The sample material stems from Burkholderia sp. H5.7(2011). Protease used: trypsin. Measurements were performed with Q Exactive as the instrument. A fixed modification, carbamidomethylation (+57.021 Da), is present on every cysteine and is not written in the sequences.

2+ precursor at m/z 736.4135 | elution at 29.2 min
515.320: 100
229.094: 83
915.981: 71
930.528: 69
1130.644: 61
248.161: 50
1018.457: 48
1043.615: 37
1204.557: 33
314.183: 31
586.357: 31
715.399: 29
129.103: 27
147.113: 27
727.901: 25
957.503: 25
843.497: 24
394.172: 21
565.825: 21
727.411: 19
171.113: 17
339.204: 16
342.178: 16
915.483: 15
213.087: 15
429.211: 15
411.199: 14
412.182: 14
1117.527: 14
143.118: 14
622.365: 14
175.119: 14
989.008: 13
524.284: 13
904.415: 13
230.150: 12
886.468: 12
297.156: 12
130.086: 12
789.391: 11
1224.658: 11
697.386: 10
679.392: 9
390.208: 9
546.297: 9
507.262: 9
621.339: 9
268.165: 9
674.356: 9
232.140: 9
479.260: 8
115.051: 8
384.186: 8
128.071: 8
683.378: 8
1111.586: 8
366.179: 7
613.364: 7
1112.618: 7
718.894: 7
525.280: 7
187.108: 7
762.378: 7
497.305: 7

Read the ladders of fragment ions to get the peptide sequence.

Precursor: m/z 736.4135; charge: 2+; neutral mass: 1470.812 Da.

y series, read from the C-terminus, starting from water plus a proton (19.018):
y1 147.113: +128.095 = K
y2 248.161: +101.048 = T
y? 515.320: +267.159 = a gap, left open
y? 586.357: +71.037 = A
y? 715.399: +129.042 = E
y? 843.497: +128.098 = K
y? 930.528: +87.031 = S
y? 1043.615: +113.087 = L/I
y? 1130.644: +87.029 = S
Delta mass, final y ion to intact peptide (MH+): 341.18 = a gap, left open

b series read N-terminus first; origin at a proton (1.007):
b? 115.051: +114.044 = maybe N, or G + G
b? 229.094: +114.043 = N
b? 342.178: +113.084 = L/I
b? 429.211: +87.033 = S
b? 886.468: +457.257 = a gap, left open
b? 957.503: +71.035 = A
b? 1111.586: +154.083 = a gap that fits G + P (order open)
b? 1224.658: +113.072 = L/I
Interval from the last b ion to the full peptide (MH+ less H2O): 229.15 = a gap that fits K + T (order open)

Putting the steps together: (114.044 Da)NLSLSKEA(154.083 Da)LTK. This is not a full sequence. I and L are not distinguished.

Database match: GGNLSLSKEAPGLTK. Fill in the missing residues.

GG accounts for the 114.044 gap (calc. 114.043).
PG accounts for the 154.083 gap (calc. 154.074).
Its calculated mass is 1470.804 Da, and the precursor gives 1470.812.

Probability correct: 0.99
Peak assignments: 147.113 is y1, 248.161 is y2, 515.320 is y5, 586.357 is y6, 715.399 is y7, 843.497 is y8, 930.528 is y9, 1043.615 is y10, 1130.644 is y11, 565.825 is y11++, 622.365 is y12++, 679.392 is y13++, 115.051 is b2, 229.094 is b3, 342.178 is b4, 429.211 is b5, 886.468 is b9, 957.503 is b10, 1111.586 is b12, 1224.658 is b13, 129.103 is y1-H2O, 130.086 is y1-NH3, 230.150 is y2-H2O, 497.305 is y5-H2O, 697.386 is y7-H2O, 613.364 is y12-H2O++, 411.199 is b5-H2O, 412.182 is b5-NH3, 524.284 is b6-H2O, 314.183 is a4, 727.411 is p-H2O++, 727.901 is p-NH3++, 143.118 is int GL-CO, 171.113 is int GL, 268.165 is int PGL, 339.204 is int APGL